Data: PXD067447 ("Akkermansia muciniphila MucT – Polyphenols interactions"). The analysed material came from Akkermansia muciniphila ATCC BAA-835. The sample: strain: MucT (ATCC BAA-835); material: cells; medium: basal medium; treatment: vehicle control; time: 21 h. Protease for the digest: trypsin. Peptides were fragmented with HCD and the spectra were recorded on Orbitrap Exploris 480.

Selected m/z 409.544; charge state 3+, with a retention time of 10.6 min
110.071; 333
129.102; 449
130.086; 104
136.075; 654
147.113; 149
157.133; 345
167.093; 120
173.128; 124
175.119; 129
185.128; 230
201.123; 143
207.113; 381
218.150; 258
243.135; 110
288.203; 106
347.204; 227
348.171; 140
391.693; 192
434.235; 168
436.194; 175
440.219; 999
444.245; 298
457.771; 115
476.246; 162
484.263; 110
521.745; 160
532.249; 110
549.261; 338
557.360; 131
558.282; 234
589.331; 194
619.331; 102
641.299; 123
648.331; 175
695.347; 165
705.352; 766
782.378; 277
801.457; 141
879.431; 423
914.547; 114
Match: IAYPSHNPEAK (near certain)
Modified residues: none; Matched intensity: 60%; From protein: Metal dependent phosphohydrolase (Amuc_0264, B2UMF8); Position in protein: 513-523; Observed mass: 1225.610 Da
Peak identities:
110.071; 333 "imm. H"
129.102; 449 "y1-H2O"
130.086; 104 "y1-NH3"
136.075; 654 "imm. Y"
147.113; 149 "y1"
157.133; 345 "a2"
167.093; 120 "unassigned"
173.128; 124 "unassigned"
175.119; 129 "unassigned"
185.128; 230 "b2"
201.123; 143 "y2-NH3"
207.113; 381 "unassigned"
218.150; 258 "y2"
243.135; 110 "unassigned"
288.203; 106 "unassigned"
347.204; 227 "unassigned"
348.171; 140 "y9+++"
391.693; 192 "y7++"
434.235; 168 "unassigned"
436.194; 175 "int(PSHN)"
440.219; 999 "y8++"
444.245; 298 "y4"
457.771; 115 "unassigned"
476.246; 162 "unassigned"
484.263; 110 "unassigned"
521.745; 160 "y9++"
532.249; 110 "b10-NH3++"
549.261; 338 "unassigned"
557.360; 131 "unassigned"
558.282; 234 "y5"
589.331; 194 "unassigned"
619.331; 102 "unassigned"
641.299; 123 "unassigned"
648.331; 175 "unassigned"
695.347; 165 "y6"
705.352; 766 "unassigned"
782.378; 277 "y7"
801.457; 141 "unassigned"
879.431; 423 "y8"
914.547; 114 "unassigned"
Probably mixed in: IGVDSATR (2+, m/z 409.72): y1 175.119, y3 347.204, y4 434.235, y5 549.261, y6 648.331, y7 705.352